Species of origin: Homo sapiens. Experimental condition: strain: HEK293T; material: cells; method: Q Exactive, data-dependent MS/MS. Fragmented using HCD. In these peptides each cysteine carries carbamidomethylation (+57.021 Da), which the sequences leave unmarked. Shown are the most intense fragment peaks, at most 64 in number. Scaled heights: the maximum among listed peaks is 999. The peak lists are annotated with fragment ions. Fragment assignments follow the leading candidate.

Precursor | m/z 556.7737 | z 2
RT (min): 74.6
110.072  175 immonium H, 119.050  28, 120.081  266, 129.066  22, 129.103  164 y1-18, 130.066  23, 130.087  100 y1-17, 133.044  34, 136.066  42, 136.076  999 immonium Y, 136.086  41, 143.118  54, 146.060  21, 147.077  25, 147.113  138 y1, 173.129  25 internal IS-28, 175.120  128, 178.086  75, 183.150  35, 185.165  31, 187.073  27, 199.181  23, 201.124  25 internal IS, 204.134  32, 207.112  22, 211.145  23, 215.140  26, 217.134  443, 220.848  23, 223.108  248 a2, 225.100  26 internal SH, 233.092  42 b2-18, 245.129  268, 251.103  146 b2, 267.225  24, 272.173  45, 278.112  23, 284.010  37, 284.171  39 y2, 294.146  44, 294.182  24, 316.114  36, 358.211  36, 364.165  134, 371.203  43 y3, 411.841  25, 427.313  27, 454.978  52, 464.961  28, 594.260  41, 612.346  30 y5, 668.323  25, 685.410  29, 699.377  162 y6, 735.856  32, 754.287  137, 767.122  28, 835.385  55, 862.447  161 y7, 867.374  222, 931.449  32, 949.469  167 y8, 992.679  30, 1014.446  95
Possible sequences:
1. YSYSQISHK [very strong, 99%]
PTMs: none | Calculated mass: 1111.5298 Da | Precursor error: +2.7 ppm | Bond coverage: 7 of 8 | Source protein: Tuftelin-interacting protein 11 (TFIP11, Q9UBB9) | Taxon: Homo sapiens | Order taken from the database: Q5-I6